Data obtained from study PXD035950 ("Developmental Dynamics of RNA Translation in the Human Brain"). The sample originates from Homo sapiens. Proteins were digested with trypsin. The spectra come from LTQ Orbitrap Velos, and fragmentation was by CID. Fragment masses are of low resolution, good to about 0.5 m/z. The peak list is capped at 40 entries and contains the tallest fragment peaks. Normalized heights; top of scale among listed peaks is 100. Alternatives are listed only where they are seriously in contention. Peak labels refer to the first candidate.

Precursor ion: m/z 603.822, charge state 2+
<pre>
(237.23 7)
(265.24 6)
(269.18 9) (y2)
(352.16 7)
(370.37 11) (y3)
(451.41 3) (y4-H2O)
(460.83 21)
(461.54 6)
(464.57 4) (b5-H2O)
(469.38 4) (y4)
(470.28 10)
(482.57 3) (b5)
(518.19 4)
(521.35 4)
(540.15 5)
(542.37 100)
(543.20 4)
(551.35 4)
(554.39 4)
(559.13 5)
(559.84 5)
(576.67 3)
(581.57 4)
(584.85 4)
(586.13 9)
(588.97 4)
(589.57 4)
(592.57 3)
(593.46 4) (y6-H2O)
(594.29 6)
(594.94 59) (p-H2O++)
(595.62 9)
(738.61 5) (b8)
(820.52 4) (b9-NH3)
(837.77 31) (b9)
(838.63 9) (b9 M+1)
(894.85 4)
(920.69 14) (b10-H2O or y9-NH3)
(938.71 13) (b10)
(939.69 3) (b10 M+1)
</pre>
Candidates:
1) TPALVNAAVTYS - strong
PTMs: none | Molecular formula: C54H87N13O18 | Calculated mass: 1205.6292 Da | Share of listed intensity explained: 42% | Bonds covered: 4 of 11 | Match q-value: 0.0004 | From protein: ATP synthase F(0) complex subunit g, mitochondrial (ATP5MG, O75964) | Position in protein: 12-23 | Protein's organism: Homo sapiens | Observed mass: 1205.629 Da | Specificity: one end was not made by the enzyme | Order not shown by the fragments: T1-V5, N6-A8, Y11-S12